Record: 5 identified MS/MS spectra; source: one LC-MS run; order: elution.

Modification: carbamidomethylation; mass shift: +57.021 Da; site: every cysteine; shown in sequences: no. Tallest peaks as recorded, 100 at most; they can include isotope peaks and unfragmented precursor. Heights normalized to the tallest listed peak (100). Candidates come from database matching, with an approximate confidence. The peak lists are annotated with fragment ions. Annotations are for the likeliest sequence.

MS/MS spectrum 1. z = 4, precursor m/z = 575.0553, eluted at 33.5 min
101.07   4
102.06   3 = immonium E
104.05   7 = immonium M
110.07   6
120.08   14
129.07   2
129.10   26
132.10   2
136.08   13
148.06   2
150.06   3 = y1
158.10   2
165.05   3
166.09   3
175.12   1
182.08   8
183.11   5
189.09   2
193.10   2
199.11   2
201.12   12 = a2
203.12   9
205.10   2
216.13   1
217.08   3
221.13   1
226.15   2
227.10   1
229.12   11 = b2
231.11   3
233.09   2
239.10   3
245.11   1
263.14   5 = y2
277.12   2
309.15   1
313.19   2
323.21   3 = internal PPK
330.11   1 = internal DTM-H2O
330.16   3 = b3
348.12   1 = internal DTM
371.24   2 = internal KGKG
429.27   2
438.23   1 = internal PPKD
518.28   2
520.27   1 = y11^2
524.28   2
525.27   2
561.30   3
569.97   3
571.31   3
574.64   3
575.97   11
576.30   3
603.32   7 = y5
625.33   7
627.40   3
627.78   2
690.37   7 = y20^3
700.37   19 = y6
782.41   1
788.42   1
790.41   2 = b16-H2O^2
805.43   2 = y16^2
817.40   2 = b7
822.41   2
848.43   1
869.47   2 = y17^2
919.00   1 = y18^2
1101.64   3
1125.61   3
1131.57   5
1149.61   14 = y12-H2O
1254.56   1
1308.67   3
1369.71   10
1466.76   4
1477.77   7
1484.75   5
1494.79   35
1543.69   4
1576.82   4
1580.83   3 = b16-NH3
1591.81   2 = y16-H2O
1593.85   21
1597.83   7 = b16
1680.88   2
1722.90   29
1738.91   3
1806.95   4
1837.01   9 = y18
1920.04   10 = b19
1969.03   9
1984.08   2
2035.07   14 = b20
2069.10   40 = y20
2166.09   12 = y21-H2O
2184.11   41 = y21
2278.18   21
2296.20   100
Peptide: LDTMVKEQKGKGPGGAPPKDLM - 99%
Mods: none; Monoisotopic mass: 2296.1919 Da; Precursor error: +0.1 ppm; Share of listed intensity explained: 35%; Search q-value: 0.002

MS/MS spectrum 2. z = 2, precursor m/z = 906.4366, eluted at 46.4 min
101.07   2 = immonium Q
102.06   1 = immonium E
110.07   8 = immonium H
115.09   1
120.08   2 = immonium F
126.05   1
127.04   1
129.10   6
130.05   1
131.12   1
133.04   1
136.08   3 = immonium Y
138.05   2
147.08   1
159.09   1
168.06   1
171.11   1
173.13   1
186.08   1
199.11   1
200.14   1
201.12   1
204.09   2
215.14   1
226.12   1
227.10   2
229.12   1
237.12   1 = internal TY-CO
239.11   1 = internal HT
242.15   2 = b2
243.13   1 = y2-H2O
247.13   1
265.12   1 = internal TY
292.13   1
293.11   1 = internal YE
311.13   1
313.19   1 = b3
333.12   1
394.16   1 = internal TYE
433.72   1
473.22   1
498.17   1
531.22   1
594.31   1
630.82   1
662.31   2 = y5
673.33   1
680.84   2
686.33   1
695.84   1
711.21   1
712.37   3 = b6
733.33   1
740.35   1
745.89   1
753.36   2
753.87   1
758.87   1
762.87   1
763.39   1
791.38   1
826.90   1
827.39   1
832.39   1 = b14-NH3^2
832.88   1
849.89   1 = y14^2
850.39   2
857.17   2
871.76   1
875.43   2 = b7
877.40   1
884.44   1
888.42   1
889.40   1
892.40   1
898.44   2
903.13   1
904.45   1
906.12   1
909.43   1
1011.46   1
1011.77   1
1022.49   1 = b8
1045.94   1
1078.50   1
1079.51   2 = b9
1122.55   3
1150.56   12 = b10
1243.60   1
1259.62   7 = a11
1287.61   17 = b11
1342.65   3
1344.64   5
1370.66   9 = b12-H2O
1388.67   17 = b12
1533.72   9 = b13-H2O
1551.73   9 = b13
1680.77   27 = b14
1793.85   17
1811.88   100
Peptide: IQAQRDYFGAHTYEL - 99%
Mods: none; Monoisotopic mass: 1810.8638 Da; Precursor error: -2.9 ppm; Share of listed intensity explained: 43%; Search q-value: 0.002

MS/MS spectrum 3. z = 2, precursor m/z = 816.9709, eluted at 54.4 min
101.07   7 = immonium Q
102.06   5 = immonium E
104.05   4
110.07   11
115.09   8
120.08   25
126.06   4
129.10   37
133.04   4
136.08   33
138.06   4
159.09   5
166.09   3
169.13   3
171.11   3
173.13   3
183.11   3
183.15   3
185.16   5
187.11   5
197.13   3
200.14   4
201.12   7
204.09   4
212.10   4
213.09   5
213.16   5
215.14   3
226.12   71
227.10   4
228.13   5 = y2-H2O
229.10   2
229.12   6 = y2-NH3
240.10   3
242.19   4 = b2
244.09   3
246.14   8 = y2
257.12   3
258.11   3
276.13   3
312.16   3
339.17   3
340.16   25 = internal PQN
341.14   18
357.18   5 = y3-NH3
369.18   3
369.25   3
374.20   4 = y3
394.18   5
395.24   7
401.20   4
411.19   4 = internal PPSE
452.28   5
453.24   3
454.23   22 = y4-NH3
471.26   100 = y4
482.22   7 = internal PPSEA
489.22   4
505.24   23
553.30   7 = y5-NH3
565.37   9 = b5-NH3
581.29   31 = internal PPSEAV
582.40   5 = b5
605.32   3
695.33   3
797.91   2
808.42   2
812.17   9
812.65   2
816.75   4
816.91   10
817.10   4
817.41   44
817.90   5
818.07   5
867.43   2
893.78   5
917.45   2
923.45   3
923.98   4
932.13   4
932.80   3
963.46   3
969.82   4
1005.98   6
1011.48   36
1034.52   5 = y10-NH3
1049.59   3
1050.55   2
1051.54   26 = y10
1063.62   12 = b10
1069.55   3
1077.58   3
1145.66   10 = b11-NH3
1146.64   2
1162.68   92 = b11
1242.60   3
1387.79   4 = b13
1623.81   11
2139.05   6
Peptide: LKILNPPSEAVPQNL - 98%
Mods: none; Monoisotopic mass: 1631.9247 Da; Precursor error: +1.6 ppm; Share of listed intensity explained: 41%; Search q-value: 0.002

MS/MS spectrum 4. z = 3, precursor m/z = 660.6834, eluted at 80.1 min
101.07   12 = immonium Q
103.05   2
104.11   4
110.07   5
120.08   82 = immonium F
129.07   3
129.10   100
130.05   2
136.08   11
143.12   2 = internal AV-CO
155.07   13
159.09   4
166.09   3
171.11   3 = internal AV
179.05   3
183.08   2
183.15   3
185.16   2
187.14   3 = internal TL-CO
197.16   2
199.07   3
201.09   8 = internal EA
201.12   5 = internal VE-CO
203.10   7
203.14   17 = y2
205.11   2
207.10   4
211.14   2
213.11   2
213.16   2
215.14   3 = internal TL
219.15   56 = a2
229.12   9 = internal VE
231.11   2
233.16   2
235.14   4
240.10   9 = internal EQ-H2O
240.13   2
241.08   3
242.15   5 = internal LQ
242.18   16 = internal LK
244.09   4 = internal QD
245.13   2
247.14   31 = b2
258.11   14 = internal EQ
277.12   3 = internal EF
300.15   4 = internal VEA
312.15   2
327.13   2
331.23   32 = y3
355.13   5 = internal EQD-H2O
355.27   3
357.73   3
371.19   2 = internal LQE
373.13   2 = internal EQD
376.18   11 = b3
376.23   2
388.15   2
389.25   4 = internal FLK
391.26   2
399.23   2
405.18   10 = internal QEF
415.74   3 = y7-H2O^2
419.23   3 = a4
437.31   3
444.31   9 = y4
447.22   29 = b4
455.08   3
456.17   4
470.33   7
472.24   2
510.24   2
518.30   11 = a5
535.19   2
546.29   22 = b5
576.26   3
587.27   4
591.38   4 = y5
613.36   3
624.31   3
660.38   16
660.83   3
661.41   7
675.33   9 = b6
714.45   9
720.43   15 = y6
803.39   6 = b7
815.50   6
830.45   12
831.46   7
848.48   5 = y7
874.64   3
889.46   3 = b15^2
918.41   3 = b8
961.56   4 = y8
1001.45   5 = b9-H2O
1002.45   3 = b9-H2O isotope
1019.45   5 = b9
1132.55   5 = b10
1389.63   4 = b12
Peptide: FVEAVEQDTLQEFLKLA - 99%
Mods: none; Monoisotopic mass: 1979.0252 Da; Precursor error: +1.6 ppm; Share of listed intensity explained: 61%; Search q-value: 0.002

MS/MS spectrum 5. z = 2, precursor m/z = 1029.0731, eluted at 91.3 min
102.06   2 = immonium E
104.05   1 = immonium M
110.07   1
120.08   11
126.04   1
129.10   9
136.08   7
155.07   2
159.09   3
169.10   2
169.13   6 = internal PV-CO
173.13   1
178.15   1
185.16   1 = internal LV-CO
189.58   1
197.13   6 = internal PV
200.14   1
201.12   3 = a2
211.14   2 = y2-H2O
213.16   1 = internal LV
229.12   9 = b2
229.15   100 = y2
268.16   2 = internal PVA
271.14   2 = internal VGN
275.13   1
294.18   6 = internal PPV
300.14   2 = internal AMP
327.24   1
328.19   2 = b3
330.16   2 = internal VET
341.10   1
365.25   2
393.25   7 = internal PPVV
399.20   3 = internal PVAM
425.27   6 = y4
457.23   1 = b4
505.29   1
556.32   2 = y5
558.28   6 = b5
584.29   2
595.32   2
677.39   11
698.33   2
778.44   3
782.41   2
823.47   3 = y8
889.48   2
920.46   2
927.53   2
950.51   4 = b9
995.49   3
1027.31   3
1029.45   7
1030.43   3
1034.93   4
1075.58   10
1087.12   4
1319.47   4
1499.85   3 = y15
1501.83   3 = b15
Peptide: DLVETPPVVGNLPVAMPVPL - 90%
Mods: none; Monoisotopic mass: 2056.1278 Da; Precursor error: +1.8 ppm; Share of listed intensity explained: 62%; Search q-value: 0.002

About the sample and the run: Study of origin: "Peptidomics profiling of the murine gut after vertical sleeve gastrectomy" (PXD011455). Source organism: Mus musculus. Sample conditions: extract: 80% acetonitrile supernatant, HLB solid phase extraction, reduced and alkylated peptides. The peptides were not produced by a protease digestion step. These spectra were measured on Q Exactive.